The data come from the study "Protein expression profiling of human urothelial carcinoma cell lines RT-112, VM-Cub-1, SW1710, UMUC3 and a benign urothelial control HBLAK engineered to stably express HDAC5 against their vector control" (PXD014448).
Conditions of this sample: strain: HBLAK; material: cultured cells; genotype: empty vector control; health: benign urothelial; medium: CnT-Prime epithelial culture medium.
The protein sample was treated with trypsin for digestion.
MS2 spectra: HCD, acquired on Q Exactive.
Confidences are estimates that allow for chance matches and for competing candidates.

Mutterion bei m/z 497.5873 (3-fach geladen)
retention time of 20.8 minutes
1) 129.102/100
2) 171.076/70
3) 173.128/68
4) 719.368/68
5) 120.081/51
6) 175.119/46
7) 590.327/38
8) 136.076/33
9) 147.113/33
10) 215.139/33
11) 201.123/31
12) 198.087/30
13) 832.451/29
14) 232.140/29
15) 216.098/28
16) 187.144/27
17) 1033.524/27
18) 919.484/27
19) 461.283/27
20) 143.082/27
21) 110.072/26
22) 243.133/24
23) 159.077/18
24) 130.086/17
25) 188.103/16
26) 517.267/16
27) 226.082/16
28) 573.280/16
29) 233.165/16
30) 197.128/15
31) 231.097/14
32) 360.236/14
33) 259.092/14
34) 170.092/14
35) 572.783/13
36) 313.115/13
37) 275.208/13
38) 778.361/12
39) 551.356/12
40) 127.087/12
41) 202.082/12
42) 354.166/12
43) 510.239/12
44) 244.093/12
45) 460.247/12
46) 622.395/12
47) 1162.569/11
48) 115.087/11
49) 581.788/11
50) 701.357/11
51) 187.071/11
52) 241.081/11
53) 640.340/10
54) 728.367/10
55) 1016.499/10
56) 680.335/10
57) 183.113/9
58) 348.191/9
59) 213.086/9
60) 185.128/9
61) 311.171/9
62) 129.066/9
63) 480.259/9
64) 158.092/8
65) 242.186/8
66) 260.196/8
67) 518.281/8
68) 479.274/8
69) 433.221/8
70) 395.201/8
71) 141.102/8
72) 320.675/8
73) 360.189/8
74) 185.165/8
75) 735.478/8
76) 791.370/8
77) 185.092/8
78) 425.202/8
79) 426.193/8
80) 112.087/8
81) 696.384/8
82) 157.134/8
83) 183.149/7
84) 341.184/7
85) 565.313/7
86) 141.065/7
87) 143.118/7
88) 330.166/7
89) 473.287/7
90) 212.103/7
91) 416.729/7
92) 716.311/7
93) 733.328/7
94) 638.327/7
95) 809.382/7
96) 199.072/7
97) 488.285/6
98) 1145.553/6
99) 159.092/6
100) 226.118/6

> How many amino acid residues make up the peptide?
13 residues in total.

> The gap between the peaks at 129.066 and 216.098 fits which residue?
The difference is 87.032, which corresponds to serine (S), residue mass 87.032.

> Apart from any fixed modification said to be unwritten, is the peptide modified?
The answer is yes: carbamidomethylation on the N-terminus.

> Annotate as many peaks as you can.
175.119 y(1) | 232.140 y(2) | 360.236 y(3) | 461.283 y(4) | 590.327 y(5) | 719.368 y(6) | 360.189 y(6)++ | 832.451 y(7) | 416.729 y(7)++ | 919.484 y(8) | 460.247 y(8)++ | 1033.524 y(9) | 517.267 y(9)++ | 1162.569 y(10) | 581.788 y(10)++ | 638.327 y(11)++ | 129.066 b(1) | 216.098 b(2) | 158.092 y(1)-NH3 | 701.357 y(6)-H2O | 1016.499 y(9)-NH3 | 1145.553 y(10)-NH3 | 572.783 y(10)-H2O++ | 573.280 y(10)-NH3++ | 198.087 b(2)-H2O | 311.171 b(3)-H2O | 188.103 a(2) | 330.166 SLE internal | 112.087 immonium R-NH3

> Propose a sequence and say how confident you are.
(cam)-ASLENSLEETKGR
Confidence: 0.85
Lower-ranked matches: other [0.15]

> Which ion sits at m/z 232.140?
That peak, m/z 232.140, is y(2): the last 2 residues (GR), charge 1+.

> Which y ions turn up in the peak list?
y1, y2, y3, y4, y5, y6, y7, y8, y9, y10 and y11.